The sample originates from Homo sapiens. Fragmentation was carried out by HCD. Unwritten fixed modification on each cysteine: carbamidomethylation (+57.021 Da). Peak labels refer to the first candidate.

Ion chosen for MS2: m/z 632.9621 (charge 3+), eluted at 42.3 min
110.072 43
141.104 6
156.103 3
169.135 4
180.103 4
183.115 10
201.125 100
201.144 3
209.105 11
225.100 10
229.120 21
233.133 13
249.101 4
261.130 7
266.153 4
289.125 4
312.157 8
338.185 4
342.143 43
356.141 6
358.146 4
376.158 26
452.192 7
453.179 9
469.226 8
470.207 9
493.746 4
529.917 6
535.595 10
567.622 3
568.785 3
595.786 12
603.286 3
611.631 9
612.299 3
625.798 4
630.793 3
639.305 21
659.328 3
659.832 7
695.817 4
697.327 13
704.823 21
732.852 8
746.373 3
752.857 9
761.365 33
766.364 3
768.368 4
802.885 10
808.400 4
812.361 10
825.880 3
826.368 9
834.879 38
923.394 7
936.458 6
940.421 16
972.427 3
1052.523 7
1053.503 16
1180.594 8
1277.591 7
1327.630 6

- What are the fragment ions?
  110.072 is imm H; 201.125 is a(2); 209.105 is internal HA; 225.100 is internal SH; 229.120 is b(2); 233.133 is internal LM[+15.9949]-28; 261.130 is internal LM[+15.9949]; 312.157 is b(3)-64; 338.185 is internal SHL; 342.143 is y(3); 356.141 is internal MSH; 358.146 is b(3)-18; 376.158 is b(3); 452.192 is y(4)-18; 453.179 is y(4)-17; 469.226 is internal LMSH; 470.207 is y(4); 595.786 is y(10)^2; 611.631 is precursor-64^3; 630.793 is y(11)-17^2; 639.305 is y(11)^2; 695.817 is y(12)-18^2; 697.327 is y(6); 704.823 is y(12)^2; 752.857 is y(13)-17^2; 761.365 is y(13)^2; 802.885 is y(14)-64^2; 812.361 is y(7); 825.880 is y(14)-18^2; 826.368 is b(7)-18; 834.879 is y(14)^2; 923.394 is y(8)-17; 940.421 is y(8); 1053.503 is y(9); 1277.591 is y(11)

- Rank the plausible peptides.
  DLM[+15.9949]LMSHLQDNIQHAD
How sure: 0.99
Alternatives: n/a

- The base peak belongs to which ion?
  m/z 201.125 = a(2); the first 2 residues (DL), charge 1+, minus CO.

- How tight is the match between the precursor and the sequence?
  The theoretical value, m/z 632.9575, yields a relative error of +7.3 ppm.

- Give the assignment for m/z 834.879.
  m/z 834.879, ion y(14)^2, the last 14 residues (MLMSHLQDNIQHAD), charge 2+.